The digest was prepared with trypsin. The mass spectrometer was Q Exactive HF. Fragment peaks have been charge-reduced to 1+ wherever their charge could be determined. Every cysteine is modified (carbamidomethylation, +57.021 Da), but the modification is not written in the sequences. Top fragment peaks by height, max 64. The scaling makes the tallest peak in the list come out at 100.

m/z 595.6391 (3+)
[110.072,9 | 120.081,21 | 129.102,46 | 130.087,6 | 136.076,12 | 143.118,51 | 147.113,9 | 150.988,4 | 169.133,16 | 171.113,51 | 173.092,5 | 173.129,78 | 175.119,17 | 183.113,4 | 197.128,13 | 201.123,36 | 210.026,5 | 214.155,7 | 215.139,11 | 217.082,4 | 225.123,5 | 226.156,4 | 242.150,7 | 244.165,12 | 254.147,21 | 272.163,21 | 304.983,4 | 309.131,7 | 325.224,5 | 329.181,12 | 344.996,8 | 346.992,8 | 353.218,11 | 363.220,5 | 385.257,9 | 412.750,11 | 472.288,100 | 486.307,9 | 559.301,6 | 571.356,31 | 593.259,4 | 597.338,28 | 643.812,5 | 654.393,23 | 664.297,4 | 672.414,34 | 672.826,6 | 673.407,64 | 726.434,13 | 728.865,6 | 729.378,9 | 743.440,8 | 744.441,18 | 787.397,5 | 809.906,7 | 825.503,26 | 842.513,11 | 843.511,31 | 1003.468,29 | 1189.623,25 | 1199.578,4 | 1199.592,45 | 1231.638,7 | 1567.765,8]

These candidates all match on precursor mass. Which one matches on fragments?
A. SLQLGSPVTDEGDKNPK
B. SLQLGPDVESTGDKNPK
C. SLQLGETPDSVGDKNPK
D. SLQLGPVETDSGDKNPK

A, peptide SLQLGSPVTDEGDKNPK. The counts of b and y ions that match are 10 for A, 7 for B, 8 for C and 7 for D.

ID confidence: high, 99%
Peaks accounted for:
a2 173.129
y1-18 129.102
y11 1199.592
b2 201.123
y9 1003.468
y2 244.165
b3 329.181
y4 486.307
y1 147.113
y15-17 1567.765
y14(2+) 728.865
y1-17 130.087
y7 787.397
y12(2+) 643.812
b2-18 183.113
y2-18 226.156